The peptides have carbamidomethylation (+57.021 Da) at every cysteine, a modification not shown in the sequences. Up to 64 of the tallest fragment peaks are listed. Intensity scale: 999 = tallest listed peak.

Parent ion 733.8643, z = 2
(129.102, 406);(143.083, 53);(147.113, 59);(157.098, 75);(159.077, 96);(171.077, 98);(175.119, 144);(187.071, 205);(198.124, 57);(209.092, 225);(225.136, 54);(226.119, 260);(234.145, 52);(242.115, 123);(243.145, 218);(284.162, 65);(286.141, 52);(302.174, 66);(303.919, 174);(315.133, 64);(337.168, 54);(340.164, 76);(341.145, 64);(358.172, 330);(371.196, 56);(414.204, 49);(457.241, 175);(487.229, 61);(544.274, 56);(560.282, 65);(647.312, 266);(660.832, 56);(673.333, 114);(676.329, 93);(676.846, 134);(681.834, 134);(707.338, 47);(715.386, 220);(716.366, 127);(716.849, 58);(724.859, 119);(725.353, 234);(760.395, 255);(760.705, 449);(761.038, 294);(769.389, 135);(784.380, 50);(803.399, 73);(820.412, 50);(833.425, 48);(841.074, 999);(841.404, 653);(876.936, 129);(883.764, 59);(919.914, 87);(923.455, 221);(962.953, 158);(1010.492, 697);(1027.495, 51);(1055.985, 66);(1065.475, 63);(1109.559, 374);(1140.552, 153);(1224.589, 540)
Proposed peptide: NKDVSYLSQQER (almost certain)
Modifications: none | Elemental formula: C61H99N19O23 | Monoisotopic mass: 1465.7161 Da | Precursor mass error: -1.4 ppm | Intensity explained: 41% | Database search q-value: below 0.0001 | Protein match: NXPE family member 4 (Nxpe4, Q52KP5) | Protein's organism: Mus musculus | Observed mass: 1465.714 Da | Order not fixed by the main ion series: Q9-E11
Fragment matches:
mz,ion
175.119,y1
560.282,y4
647.312,y5
760.395,y6
923.455,y7
1010.492,y8
1109.559,y9
1224.589,y10
676.846,y11++
243.145,b2
358.172,b3
457.241,b4
544.274,b5
707.338,b6
225.136,b2-H2O
226.119,b2-NH3
340.164,b3-H2O
341.145,b3-NH3
803.399,b7-NH3
724.859,precursor-H2O++
725.353,precursor-NH3++

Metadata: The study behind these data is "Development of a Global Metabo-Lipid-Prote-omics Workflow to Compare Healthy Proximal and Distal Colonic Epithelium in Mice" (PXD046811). Origin (species): Mus musculus. Sample conditions: genotype: wild type; health: healthy. Digested with trypsin. Acquisition details: instrument Q Exactive HF-X, fragmentation HCD.